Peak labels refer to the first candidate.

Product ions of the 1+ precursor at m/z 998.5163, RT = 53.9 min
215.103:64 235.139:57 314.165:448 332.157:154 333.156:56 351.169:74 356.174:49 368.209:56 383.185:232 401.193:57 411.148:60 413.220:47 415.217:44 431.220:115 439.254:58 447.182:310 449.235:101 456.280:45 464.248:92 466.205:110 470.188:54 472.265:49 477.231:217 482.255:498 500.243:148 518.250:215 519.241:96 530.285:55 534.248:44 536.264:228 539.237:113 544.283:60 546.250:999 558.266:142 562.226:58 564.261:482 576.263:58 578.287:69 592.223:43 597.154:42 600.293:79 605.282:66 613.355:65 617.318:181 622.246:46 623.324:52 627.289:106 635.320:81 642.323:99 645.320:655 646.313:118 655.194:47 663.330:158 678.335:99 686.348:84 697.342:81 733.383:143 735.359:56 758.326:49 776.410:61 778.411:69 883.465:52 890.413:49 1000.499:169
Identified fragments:
- 546.250: b5-18
- 645.320: b6-18
- 564.261: b5
- 314.165: b3
- 536.264: a5
- 477.231: b4
- 663.330: b6
- 646.313: b6-18 13C
- 449.235: a4
- 215.103: b2
- 776.410: b7
Possible sequences:
1) DVVYSVIGF (confidence 99%)
Modified residues: none
Formula: C48H71N9O14
Monoisotopic mass: 997.5120 Da
Precursor error: -3.0 ppm
Intensity explained: 41%
Protein: Unconventional myosin-Id (MYO1D, O94832)
Position in protein: 511-519
Order not fixed by the main ion series: D1-V2, G8-F9

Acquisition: Sampled organism(s): Homo sapiens. The sample: material: pleural effusion cells; clinical group: epithelioid malignant pleural mesothelioma; extract: HLA class I peptides (W6/32 immunoprecipitation). Was there a digestion step? No, the peptides were measured without protease treatment. The spectra were recorded on Bruker Daltonics timsTOF series.